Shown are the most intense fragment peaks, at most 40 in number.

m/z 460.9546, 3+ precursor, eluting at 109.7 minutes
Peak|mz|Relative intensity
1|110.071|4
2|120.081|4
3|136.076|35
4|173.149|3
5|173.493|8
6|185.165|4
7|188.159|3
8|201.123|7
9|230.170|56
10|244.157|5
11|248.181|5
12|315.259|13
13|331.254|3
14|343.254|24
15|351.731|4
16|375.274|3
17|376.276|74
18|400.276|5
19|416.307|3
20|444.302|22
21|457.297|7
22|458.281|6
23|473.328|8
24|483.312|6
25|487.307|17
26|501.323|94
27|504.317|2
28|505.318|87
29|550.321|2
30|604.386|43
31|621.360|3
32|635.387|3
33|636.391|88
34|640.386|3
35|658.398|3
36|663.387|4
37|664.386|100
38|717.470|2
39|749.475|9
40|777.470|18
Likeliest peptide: (+229.16)-LTGYIVEK(+229.16) (confidence 0.35); or (+229.16)-ITGYLVEK(+229.16) (confidence 0.30); or (+229.16)-ITGYIVEK(+229.16) (confidence 0.30)
The sequence fits with Ile and with Leu.
What each peak is for the first candidate: 664.386 (b4+), 501.323 (b3+), 636.391 (a4+), 505.318 (y2+), 376.276 (y1+), 230.170 (whole tag), 604.386 (y3+), 136.076 (imm Y), 343.254 (b1+), 444.302 (b2+), 777.470 (b5+), 487.307 (y2-H2O+), 315.259 (a1+), 749.475 (a5+), 473.328 (a3+), 483.312 (b3-H2O+), 244.157 (y2-H2O++), 416.307 (a2+), 717.470 (y4+)

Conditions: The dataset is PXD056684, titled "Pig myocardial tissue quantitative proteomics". Source organism: Sus scrofa domesticus. The sample: strain: Large White; material: myocardial tissue. Digestion: trypsin. MS instrument: Orbitrap Fusion | fragmentation: HCD.